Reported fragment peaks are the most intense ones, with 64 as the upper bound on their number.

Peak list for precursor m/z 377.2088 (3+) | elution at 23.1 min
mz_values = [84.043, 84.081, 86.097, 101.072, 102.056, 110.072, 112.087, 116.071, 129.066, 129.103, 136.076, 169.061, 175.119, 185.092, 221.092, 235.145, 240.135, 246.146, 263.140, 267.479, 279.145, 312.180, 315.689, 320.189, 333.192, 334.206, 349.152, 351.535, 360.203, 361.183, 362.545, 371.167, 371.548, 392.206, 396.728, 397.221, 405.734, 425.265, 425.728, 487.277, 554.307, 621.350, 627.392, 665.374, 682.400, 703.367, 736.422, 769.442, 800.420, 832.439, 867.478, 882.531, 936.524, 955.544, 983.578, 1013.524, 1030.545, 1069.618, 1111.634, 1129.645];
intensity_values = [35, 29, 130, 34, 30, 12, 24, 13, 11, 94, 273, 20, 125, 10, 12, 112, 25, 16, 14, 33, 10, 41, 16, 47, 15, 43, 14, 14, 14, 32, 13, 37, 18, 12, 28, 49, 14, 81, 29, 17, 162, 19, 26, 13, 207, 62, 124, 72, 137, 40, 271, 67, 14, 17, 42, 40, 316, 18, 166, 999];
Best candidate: VYGQKEIHR, firm
Modified residues: none
Theoretical neutral mass: 1128.6040 Da
Mass error: +0.5 ppm
Bond coverage: 8 of 8
Protein: Ras GTPase-activating protein-binding protein 1 (G3BP1, Q13283)
Residues: 55-63
Residues the ladder does not order: none
Fragment ions: immonium E-H2O 84.043; immonium K-NH3 84.081; immonium L/I 86.097; immonium Q 101.072; immonium E 102.056; immonium H 110.072; immonium R-NH3 112.087; immonium Y 136.076; y_1+ 175.119; internal YG 221.092; a_2+ 235.145; b_2+ 263.140; y_2+ 312.180; y_5-NH3++ 333.192; internal YGQ 349.152; y_6-H2O++ 396.728; y_6-NH3++ 397.221; y_6++ 405.734; y_3+ 425.265; y_7-NH3++ 425.728; y_4+ 554.307; y_5-NH3+ 665.374; y_5+ 682.400; y_7+ 867.478; y_8-NH3+ 1013.524; y_8+ 1030.545

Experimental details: In terms of species, the sample is from Homo sapiens. Take into account that no protease digestion was applied to these peptides. Run on orbitrap.